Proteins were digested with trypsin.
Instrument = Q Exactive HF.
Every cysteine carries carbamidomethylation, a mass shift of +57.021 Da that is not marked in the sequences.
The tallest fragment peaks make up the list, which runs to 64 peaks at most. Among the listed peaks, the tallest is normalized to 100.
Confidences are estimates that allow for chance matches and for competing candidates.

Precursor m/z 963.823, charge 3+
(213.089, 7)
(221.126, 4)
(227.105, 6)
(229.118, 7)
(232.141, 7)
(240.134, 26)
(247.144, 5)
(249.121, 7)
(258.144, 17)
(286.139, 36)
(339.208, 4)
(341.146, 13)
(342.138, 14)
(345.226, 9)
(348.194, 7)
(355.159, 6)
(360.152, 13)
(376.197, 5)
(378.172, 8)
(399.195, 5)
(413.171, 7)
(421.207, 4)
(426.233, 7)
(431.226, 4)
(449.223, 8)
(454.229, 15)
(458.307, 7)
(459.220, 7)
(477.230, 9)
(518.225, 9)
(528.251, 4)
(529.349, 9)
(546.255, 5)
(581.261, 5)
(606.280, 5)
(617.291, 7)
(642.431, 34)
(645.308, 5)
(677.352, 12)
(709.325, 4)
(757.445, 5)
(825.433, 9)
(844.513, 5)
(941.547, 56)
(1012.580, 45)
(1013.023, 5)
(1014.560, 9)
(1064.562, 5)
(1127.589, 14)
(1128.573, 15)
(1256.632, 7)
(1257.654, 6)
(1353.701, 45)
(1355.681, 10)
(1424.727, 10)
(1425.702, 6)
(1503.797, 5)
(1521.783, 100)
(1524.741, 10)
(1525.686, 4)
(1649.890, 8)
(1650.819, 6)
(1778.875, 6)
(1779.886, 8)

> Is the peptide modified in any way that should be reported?
No modification to report.

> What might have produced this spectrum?
1. DGLYSVETFVEKPAPEDAPSDLAIIGR | 99%

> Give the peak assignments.
232.141 [y2]; 345.226 [y3]; 458.307 [y4]; 529.349 [y5]; 642.431 [y6]; 757.445 [y7]; 941.547 [y9]; 1012.580 [y10]; 1127.589 [y11]; 1256.632 [y12]; 1353.701 [y13]; 677.352 [y13++]; 1424.727 [y14]; 1521.783 [y15]; 1649.890 [y16]; 825.433 [y16++]; 1013.023 [y19++]; 286.139 [b3]; 1503.797 [y15-H2O]; 518.225 [b5-H2O]; 617.291 [b6-H2O]; 258.144 [a3]; 221.126 [internal TF-CO]; 229.118 [internal VE]; 247.144 [internal FV]; 249.121 [internal TF]; 421.207 [internal GLYS]; 426.233 [internal EKPA]; 477.230 [internal VETF]